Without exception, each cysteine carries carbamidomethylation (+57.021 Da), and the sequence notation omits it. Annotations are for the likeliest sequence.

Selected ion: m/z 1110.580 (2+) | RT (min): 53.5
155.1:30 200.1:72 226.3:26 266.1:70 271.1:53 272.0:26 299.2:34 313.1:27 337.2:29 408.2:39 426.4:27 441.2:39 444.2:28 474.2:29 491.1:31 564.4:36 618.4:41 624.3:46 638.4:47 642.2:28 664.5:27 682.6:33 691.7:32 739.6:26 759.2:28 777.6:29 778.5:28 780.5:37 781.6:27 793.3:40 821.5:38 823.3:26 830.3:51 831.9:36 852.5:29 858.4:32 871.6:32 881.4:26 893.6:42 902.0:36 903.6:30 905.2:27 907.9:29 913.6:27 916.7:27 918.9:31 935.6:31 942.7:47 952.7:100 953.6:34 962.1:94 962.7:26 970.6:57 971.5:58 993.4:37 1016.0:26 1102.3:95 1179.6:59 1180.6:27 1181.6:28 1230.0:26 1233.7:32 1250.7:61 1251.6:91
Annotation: b3 (200.1), b4 (299.2), y5-H2O (444.2), b8 (739.6), y11 (970.6), b12 (1179.6), b12 M+1 (1180.6), b13 (1250.7)
Candidate: AGAVPNTKPETIAPPAAATEAATA 90%
Mods: none
Calculated mass: 2219.1434 Da
Matched intensity: 15%
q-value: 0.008
Organism: Methylorubrum extorquens
Measured neutral mass: 2219.145 Da

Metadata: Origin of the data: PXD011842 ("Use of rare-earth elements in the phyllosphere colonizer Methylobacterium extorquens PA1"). The origin of the sample is Methylorubrum extorquens PA1. Recorded for this sample: strain: PA1; material: bacterial cells. Proteolytic enzyme: trypsin. Instrument: Orbitrap Fusion (fragmentation by HCD). Fragment masses are of low resolution, good to about 0.5 m/z.